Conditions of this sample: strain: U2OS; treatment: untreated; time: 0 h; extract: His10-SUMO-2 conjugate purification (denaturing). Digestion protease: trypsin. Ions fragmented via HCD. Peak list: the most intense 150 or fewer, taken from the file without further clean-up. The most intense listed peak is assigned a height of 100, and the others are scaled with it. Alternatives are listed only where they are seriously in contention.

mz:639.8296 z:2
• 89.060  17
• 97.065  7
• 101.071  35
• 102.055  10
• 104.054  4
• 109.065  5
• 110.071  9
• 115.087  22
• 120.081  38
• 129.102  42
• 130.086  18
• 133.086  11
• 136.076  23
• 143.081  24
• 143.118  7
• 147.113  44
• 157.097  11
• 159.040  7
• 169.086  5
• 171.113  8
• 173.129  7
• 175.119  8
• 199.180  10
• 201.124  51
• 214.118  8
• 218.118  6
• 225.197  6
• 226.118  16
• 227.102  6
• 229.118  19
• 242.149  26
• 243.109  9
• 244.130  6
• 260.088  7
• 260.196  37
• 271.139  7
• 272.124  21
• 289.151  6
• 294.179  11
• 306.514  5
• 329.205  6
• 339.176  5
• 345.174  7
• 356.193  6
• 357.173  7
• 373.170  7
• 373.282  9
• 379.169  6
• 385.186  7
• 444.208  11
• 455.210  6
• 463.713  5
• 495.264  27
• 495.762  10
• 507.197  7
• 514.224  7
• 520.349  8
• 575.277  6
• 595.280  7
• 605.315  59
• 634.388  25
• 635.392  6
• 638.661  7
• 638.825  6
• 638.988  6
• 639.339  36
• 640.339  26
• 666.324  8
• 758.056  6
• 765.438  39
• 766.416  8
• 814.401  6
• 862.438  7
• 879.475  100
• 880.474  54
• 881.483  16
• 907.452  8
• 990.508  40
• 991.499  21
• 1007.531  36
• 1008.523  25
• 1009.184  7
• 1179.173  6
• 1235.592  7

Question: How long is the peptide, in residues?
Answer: The peptide is 10 residues long.

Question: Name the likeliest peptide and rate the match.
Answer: [Carbamyl]-DIQNMNFLLK
Reliability: 0.99
Also possible: none

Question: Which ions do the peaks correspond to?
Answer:
147.113 → y1 +K
260.196 → y2 +L
373.282 → y3 +L
520.349 → y4 +F
634.388 → y5 +N
765.438 → y6 +M
879.475 → y7 +N
1007.531 → y8 +Q
159.040 → b1 +[Carbamyl]-D
272.124 → b2 +I
514.224 → b4 +QN
129.102 → y1-H2O
130.086 → y1-NH3
990.508 → y8-NH3
244.130 → a2
356.193 → int(IQN)
101.071 → immonium Q
104.054 → immonium M
120.081 → immonium F
635.392 → y5 iso1
880.474 → y7 iso1
881.483 → y7 iso2

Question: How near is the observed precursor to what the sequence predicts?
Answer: The error is +0.7 ppm, given a calculated m/z of 639.8292.

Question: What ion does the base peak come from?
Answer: The signal at m/z 879.475 corresponds to y7, namely the last 7 residues (NMNFLLK), charge 1+.